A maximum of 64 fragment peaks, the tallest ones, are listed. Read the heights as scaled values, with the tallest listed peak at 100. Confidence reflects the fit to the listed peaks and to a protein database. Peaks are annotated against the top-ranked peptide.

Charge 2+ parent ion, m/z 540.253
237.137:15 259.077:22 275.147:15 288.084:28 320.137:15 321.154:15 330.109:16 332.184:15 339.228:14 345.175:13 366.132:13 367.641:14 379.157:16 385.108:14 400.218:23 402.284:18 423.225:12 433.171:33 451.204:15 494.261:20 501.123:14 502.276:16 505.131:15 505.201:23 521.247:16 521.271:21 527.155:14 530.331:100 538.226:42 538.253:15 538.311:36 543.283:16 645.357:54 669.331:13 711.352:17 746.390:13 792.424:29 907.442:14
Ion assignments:
y4: 530.331
y5 +D: 645.357
y6 +F: 792.424
y7 +D: 907.442
b3 +DGD: 288.084
y3-NH3: 400.218
Plausible peptides:
  DGDFDLEIR | 99%
Modified residues: none | Formula: C46H70N12O18 | Calculated monoisotopic mass: 1078.4931 Da | Measured neutral mass: 1078.491 Da | Residues whose order the peaks leave open: D1-G2, L6-R9

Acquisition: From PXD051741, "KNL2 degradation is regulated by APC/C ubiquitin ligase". The sample under study is from Arabidopsis thaliana. The sample: extract: IgG bead affinity purification, in-gel tryptic digest. Cleaved with trypsin. The mass spectrometer was maXis.